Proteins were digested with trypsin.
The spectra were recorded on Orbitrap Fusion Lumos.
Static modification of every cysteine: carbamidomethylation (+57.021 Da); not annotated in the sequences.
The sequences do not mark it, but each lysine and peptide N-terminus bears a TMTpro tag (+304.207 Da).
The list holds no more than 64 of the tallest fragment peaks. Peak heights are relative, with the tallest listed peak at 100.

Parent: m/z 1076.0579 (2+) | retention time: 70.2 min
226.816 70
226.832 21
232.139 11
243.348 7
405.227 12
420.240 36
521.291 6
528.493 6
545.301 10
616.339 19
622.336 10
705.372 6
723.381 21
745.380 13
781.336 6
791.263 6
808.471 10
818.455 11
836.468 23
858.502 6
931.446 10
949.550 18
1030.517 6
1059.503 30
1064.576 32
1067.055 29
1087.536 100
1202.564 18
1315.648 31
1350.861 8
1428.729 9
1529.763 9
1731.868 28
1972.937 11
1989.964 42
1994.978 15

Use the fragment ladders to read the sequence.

Precursor neutral mass is 2150.101 Da (m/z 1076.0579, charge state 2+).

The y series goes from the C-terminus, and its starting value is water plus a proton (19.018):
y2 232.139: +213.121 = a gap that fits G + R, or N + V (order open)
y? 545.301: +313.162 = a gap, not read here
y? 616.339: +71.038 = A
y? 745.380: +129.041 = E
y? 931.446: +186.066 = a gap that fits W, or A + D, or E + G (order open)
y? 1030.517: +99.071 = V
y? 1087.536: +57.019 = G
y? 1202.564: +115.028 = D
y? 1315.648: +113.084 = L/I
y? 1428.729: +113.081 = L/I
y? 1529.763: +101.034 = T
y? 1731.868: +202.105 = possibly T + T
Last y ion to whole peptide (MH+): 419.24 = D with the terminal +304.21

Start at 1.007 (a proton) and follow the b series from the N-terminus:
b1 420.240: +419.233 = D with the terminal +304.21
b2 521.291: +101.051 = T
b3 622.336: +101.045 = T
b4 723.381: +101.045 = T
b5 836.468: +113.087 = L/I
b6 949.550: +113.082 = L/I
b7 1064.576: +115.026 = D

Combined: DTTTLLDGV<186.066>EA<313.162><213.121>. These steps give only the mass of each gap. Any L could be I.

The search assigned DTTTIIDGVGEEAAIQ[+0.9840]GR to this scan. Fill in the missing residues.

The gap of 186.066 is GE, calculated 186.064.
The gap of 313.162 is AIQ[+0.9840], calculated 313.164.
The gap of 213.121 is GR, calculated 213.123.
Total: 2150.103 Da calculated, 2150.101 Da from the precursor.

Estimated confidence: highly likely
Explained peaks: 1087.536 is y11, 420.240 is b1, 1064.576 is b7, 1315.648 is y13, 1067.055 is precursor-18^2, 1731.868 is y17, 836.468 is b5, 723.381 is b4, 616.339 is y6, 1202.564 is y12, 949.550 is b6, 745.380 is y7, 818.455 is b5-18, 232.139 is y2, 931.446 is y9, 622.336 is b3, 545.301 is y5, 808.471 is a5, 1428.729 is y14, 1529.763 is y15, 705.372 is b4-18, 1030.517 is y10, 521.291 is b2